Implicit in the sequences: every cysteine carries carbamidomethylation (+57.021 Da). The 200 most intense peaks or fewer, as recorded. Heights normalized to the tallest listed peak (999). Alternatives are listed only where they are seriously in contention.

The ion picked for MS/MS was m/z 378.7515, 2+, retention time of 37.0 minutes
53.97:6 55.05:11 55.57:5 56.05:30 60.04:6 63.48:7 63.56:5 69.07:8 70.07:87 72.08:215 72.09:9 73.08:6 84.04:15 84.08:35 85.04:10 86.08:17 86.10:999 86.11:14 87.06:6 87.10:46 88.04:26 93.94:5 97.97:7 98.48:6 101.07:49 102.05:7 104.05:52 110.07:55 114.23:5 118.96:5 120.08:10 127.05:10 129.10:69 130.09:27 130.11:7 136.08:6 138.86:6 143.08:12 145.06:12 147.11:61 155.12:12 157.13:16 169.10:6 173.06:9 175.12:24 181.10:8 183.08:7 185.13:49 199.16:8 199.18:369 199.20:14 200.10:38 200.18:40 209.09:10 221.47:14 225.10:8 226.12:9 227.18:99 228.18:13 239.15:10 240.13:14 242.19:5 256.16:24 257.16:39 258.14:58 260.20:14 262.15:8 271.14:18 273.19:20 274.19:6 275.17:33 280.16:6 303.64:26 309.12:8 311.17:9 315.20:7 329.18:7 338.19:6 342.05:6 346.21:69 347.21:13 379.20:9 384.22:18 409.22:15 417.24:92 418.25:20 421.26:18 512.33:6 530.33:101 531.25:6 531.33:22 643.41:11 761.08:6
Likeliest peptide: LLIAAQK
Match confidence: 0.99
Competing matches: none close
Theoretical neutral mass: 755.4905 Da
Error: -2.7 ppm
Cleavages seen: 6 of 6
Order taken from the database: none
Annotated peaks:
86.10 → immonium L/I
199.18 → a2
530.33 → y5
227.18 → b2
417.24 → y4
129.10 → y1-H2O
346.21 → y3
147.11 → y1
258.14 → y2-NH3
185.13 → internal IA
101.07 → immonium Q
87.10 → immonium L/I 13C
200.18 → a2 13C
257.16 → y2-H2O
200.10 → internal AQ
84.08 → immonium K-NH3
275.17 → y2
130.09 → y1-NH3
256.16 → internal IAA
531.33 → y5 13C
418.25 → y4 13C
384.22 → internal IAAQ
271.14 → internal AAQ
157.13 → internal IA-CO
84.04 → immonium Q-NH3
228.18 → b2 13C
347.21 → y3 13C
143.08 → internal AA
643.41 → y6
130.11 → y1-H2O 13C
329.18 → y3-NH3

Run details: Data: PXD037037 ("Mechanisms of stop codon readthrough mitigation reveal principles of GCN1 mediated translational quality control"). Species in the dataset: Caenorhabditis elegans and Homo sapiens. Proteolysis was carried out with trypsin. Instrument used: Q Exactive HF. Fragmentation used: HCD.